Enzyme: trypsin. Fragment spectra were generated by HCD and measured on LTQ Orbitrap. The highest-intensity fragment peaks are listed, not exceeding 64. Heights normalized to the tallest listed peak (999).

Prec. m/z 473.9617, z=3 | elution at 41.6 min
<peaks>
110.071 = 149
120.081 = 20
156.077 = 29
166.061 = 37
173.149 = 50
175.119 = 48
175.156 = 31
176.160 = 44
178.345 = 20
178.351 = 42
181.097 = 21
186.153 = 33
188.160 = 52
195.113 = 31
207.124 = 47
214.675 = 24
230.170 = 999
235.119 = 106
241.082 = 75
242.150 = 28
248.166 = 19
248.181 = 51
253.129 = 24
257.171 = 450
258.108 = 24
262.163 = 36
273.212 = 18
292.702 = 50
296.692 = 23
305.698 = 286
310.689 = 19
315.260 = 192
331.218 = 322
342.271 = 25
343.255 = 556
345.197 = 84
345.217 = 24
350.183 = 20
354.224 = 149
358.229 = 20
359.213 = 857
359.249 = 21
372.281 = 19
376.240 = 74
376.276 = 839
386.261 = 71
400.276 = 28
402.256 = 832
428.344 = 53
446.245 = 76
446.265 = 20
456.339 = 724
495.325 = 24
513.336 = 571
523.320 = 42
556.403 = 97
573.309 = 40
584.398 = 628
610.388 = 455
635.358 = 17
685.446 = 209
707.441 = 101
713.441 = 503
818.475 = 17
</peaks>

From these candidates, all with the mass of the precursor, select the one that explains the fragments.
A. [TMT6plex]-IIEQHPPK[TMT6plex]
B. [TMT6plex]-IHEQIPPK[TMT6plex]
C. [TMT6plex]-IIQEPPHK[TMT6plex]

Answer: C ([TMT6plex]-IIQEPPHK[TMT6plex]). Matched b and y fragment ions: 6 for A, 2 for B and 11 for C.

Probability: 0.99
Peak annotations: 110.071 immonium H; 195.113 int PP; 207.124 int PH-CO; 230.170 whole tag; 235.119 int PH; 242.150 int IQ; 257.171 y2++; 258.108 int QE; 305.698 y3++; 315.260 a1; 343.255 b1; 354.224 y4++; 359.249 y1-NH3; 376.276 y1; 428.344 a2; 456.339 b2; 495.325 y2-H2O; 513.336 y2; 556.403 a3; 584.398 b3; 610.388 y3; 685.446 a4; 707.441 y4; 713.441 b4; 818.475 y5-H2O